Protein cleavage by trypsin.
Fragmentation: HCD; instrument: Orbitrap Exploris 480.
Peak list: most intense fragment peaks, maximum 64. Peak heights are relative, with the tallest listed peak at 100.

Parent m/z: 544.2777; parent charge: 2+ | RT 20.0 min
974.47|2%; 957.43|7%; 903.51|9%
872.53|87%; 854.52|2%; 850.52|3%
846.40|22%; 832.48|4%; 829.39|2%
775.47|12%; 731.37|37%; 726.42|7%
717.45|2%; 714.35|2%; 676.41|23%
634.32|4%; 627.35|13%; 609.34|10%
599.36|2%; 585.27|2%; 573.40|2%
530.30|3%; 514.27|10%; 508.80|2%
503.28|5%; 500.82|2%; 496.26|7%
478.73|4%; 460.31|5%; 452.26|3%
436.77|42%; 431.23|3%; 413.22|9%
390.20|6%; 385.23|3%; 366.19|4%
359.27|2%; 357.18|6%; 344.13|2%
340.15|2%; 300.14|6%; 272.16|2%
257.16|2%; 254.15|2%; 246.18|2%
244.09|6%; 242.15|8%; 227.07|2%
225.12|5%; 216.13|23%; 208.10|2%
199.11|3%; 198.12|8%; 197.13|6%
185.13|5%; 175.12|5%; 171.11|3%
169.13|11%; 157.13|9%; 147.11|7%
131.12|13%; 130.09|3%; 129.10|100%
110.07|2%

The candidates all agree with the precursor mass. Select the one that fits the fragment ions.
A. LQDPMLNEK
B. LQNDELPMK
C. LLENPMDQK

A: LQDPMLNEK. Number of matched b and y ions: 10 for A, 4 for B and 3 for C.

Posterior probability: 0.99
Assigned peaks: 129.10 -> y1-H2O, 130.09 -> y1-NH3, 147.11 -> y1, 225.12 -> b2-NH3, 242.15 -> b2, 340.15 -> b3-NH3, 344.13 -> internal DPM, 357.18 -> b3, 366.19 -> y6++, 390.20 -> y3, 478.73 -> y8-H2O++, 503.28 -> y4, 585.27 -> b5, 634.32 -> y5, 714.35 -> y6-NH3, 731.37 -> y6, 846.40 -> y7, 957.43 -> y8-NH3
Likely interfering peptide: SKPVCITLVK, 2+, precursor 544.33. Ions: 216.13 -> b2, 246.18 -> y2, 359.27 -> y3, 460.31 -> y4, 676.41 -> y6, 775.47 -> y7, 872.53 -> y8